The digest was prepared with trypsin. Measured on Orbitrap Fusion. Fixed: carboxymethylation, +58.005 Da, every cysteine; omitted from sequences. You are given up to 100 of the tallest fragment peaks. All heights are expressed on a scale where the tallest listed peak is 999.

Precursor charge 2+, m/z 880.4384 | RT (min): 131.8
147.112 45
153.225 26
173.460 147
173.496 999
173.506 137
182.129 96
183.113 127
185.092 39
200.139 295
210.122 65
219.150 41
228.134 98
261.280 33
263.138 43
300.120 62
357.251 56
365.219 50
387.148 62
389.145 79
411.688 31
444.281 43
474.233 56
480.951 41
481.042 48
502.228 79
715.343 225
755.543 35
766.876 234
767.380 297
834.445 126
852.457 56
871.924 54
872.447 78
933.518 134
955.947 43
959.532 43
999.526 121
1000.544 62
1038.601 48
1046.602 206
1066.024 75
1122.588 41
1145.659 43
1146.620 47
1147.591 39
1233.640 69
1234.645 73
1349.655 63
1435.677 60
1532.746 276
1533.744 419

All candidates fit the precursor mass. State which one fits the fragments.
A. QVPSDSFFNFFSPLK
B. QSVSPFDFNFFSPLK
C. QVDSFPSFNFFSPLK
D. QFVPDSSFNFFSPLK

QVPSDSFFNFFSPLK, choice A. Matched b and y ion counts: 11 for A, 5 for B, 8 for C and 5 for D.

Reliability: confident, 99%
Annotation: 1533.744 (y13 M+1), 767.380 (y13 2+ M+1), 200.139 (a2), 1532.746 (y13), 766.876 (y13 2+), 834.445 (y7-H2O), 999.526 (y8), 228.134 (b2), 1234.645 (y10 M+1), 1233.640 (y10), 210.122 (b2-H2O), 387.148 (PSDS internal), 300.120 (PSD internal), 1435.677 (y12), 357.251 (y3), 852.457 (y7), 871.924 (p-NH3 2+), 1146.620 (y9), 147.112 (y1), 444.281 (y4)